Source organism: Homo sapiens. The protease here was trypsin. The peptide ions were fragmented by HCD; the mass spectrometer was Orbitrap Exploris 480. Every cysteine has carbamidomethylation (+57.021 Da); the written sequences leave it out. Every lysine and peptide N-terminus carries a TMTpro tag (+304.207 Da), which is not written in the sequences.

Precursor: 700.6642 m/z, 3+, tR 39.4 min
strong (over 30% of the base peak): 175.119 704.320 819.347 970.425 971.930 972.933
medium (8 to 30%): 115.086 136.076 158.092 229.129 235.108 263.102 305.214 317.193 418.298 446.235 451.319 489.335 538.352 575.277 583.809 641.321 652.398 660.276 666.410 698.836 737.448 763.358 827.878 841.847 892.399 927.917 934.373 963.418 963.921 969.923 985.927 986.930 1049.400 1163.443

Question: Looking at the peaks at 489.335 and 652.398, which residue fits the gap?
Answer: Peak-to-peak difference 163.063; matches tyrosine (Y), residue mass 163.063.

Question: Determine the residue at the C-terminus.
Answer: R, that is, arginine.

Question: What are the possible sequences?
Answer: IAYQ(+0.98)RNDDDEEEAAR (95%)

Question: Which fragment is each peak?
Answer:
- 136.076: Y immonium
- 158.092: y1-NH3+
- 175.119: y1+
- 229.129: y2-NH3+
- 235.108: internal AY
- 305.214: cleaved tag
- 317.193: y3+
- 418.298: b1+
- 446.235: y4+
- 489.335: b2+
- 575.277: y5+
- 583.809: b7++
- 641.321: b8++
- 652.398: b3+
- 660.276: y11++
- 698.836: b9++
- 704.320: y6+
- 763.358: b10++
- 819.347: y7+
- 827.878: b11++
- 841.847: y14++
- 892.399: b12++
- 927.917: b13++
- 934.373: y8+
- 1049.400: y9+
- 1163.443: y10+

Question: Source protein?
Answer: Caldesmon (CALD1, Q05682), residues 25 to 39.

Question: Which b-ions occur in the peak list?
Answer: b1, b2, b3, b7, b8, b9, b10, b11, b12 and b13.

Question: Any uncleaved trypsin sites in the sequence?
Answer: Missed after R5; count 1.